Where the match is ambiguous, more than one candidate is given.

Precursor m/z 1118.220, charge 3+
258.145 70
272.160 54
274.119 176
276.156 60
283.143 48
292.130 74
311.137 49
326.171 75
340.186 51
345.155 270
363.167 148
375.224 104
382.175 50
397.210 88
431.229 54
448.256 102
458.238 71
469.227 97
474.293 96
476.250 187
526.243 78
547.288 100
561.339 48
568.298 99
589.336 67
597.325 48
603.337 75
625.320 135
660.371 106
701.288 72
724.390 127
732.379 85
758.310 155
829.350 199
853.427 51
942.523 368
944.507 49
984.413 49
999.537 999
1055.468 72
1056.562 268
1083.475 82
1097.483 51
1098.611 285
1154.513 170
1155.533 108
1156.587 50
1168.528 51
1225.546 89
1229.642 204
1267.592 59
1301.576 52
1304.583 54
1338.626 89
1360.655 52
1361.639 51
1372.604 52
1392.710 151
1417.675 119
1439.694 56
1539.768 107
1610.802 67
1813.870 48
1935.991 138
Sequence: GFSAILAGDYDH[+57.0215]LPEVAFYMVGPIEEVVEK
Certainty: more likely than not, 65%
Could also be: GFSAILAGD[+57.0215]YDHLPEVAFYMVGPIEEVVEK [less likely, 5%]; GFSAILAGDYD[+57.0215]HLPEVAFYMVGPIEEVVEK [less likely, 5%]
Neutral mass: 3351.638 Da
What each peak is for the leading candidate: 276.156: y2 | 375.224: y3 | 474.293: y4 | 603.337: y5 | 732.379: y6 | 942.523: y8 | 999.537: y9 | 1098.611: y10 | 1229.642: y11 | 1392.710: y12 | 1539.768: y13 | 1610.802: y14 | 1935.991: y17 | 292.130: b3 | 363.167: b4 | 476.250: b5 | 589.336: b6 | 660.371: b7 | 1304.583: b12 | 1417.675: b13 | 1813.870: b17 | 258.145: y2-H2O | 1338.626: y23-NH3^2 | 274.119: b3-H2O | 345.155: b4-H2O | 458.238: b5-H2O | 448.256: a5 | 561.339: a6 | 272.160: int. SAI | 283.143: int. FY-CO | 311.137: int. FY | 326.171: int. PEV | 340.186: int. LPE | 382.175: int. AFY | 397.210: int. PEVA | 469.227: int. PIEE | 568.298: int. PIEEV

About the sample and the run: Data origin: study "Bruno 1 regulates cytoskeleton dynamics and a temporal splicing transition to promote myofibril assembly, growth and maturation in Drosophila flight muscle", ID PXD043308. The sample analysed here came from Drosophila melanogaster. The sample: material: flight muscle. Cleavage enzyme: trypsin. Measured on Q Exactive HF (HCD).